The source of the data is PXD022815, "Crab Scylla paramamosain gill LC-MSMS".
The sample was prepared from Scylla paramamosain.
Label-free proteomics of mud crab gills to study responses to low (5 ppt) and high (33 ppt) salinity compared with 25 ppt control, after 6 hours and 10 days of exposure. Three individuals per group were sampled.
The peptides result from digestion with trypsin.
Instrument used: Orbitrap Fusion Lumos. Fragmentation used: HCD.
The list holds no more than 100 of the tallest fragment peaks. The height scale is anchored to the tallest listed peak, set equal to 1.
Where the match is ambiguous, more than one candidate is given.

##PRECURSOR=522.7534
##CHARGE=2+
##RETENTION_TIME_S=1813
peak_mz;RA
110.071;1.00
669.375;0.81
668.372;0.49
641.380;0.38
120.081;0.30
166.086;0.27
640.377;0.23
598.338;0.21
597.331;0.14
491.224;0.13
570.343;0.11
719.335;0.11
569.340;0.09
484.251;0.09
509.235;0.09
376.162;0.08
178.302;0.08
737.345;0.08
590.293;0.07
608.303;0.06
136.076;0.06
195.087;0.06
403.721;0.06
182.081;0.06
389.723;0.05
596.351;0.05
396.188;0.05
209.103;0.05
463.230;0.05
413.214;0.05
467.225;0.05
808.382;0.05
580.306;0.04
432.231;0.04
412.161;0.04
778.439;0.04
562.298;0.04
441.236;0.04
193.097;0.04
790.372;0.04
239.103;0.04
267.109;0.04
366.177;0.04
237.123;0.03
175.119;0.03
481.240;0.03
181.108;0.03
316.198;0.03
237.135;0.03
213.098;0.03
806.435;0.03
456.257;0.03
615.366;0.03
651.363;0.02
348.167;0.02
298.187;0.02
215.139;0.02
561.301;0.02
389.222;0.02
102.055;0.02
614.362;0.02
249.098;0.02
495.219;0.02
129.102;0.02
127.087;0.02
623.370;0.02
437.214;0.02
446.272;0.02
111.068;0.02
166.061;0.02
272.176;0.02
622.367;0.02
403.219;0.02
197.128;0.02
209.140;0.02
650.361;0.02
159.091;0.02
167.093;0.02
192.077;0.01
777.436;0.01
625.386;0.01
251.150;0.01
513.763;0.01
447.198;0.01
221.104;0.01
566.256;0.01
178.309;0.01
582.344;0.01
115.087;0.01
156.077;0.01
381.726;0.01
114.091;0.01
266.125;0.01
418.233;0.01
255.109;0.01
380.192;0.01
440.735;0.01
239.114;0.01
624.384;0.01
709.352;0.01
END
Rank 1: ELEHVEAAF (0.98)
Mods: none
Elemental formula: C47H69N11O16
Theoretical neutral mass: 1043.4924 Da
Matched intensity: 35%
Bonds covered: 5 of 8
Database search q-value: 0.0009
Protein: Laminin subunit alpha (O3P69_010835, A0AAW0TGI6)
Position in protein: 2230-2238
Precursor neutral mass: 1043.492 Da
Peptide ends: one end was not made by the enzyme
Order not fixed by the main ion series: E1-H4
Peaks accounted for:
- a1, 102.055
- immonium H, 110.071
- immonium F, 120.081
- y1, 166.086
- a2, 215.139
- y2, 237.123
- EHV-H2O internal, 348.167
- EHV internal, 366.177
- LEH internal, 380.192
- HVEA internal, 437.214
- a4, 481.240
- b4-H2O, 491.224
- EHVE internal, 495.219
- b4, 509.235
- a5, 580.306
- b5-H2O, 590.293
- b5, 608.303
- a6, 709.352
- b6-H2O, 719.335
- b6, 737.345
- b7-H2O, 790.372
- b7, 808.382